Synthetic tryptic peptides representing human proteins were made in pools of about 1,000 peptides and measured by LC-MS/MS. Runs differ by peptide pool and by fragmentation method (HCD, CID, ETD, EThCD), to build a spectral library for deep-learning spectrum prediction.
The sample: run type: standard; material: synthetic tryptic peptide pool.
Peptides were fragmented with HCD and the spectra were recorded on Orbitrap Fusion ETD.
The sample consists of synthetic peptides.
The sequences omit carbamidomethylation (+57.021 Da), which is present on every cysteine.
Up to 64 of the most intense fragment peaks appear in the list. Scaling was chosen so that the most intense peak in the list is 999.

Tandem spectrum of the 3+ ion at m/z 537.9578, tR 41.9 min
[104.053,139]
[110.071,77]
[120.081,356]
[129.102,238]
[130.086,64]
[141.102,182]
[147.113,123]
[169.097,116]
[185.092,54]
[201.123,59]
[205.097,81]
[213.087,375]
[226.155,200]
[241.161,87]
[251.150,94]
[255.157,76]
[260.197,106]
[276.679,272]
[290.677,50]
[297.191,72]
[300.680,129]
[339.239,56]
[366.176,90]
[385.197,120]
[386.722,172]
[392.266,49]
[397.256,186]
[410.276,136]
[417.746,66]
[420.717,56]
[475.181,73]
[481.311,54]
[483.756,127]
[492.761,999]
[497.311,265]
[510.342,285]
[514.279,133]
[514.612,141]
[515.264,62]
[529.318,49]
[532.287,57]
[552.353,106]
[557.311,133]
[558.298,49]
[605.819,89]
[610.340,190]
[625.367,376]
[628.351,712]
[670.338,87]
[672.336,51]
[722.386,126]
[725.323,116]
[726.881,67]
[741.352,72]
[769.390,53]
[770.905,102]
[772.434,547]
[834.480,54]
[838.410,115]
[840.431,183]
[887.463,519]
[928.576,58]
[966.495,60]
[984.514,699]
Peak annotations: immonium M 104.05; immonium H 110.07; immonium F 120.08; y1-H2O 129.10; y1-NH3 130.09; a2 141.10; y1 147.11; b2 169.10; internal-PD-CO 185.09; internal-IS 201.12; internal-PD 213.09; internal-PK 226.16; internal-LH 251.15; y2 260.20; b3 297.19; internal-PKI 339.24; internal-DLH 366.18; y6++ 386.72; b4-H2O 392.27; y3 397.26; b4 410.28; b8++ 420.72; internal-PDFD 475.18; y8-H2O++ 483.76; y8++ 492.76; b5 497.31; y4 510.34; y13+++ 514.28; y13+++ 13C 514.61; precursor-NH3+++ 532.29; internal-PKISM 557.31; b6-H2O 610.34; y5 625.37; b6 628.35; y12++ 722.39; internal-PDFDLH 725.32; y13++ 770.91; y6 772.43; b8 840.43; y7 887.46; y8-H2O 966.50; y8 984.51
Peptide call: APKISMPDFDLHLK
Confidence: 99%
Chemical formula: C74H118N18O20S
Calculated mass: 1610.8490 Da
Precursor mass error: +1.6 ppm
Explained intensity: 83%
Neutral mass: 1610.852 Da
Order not fixed by the main ion series: none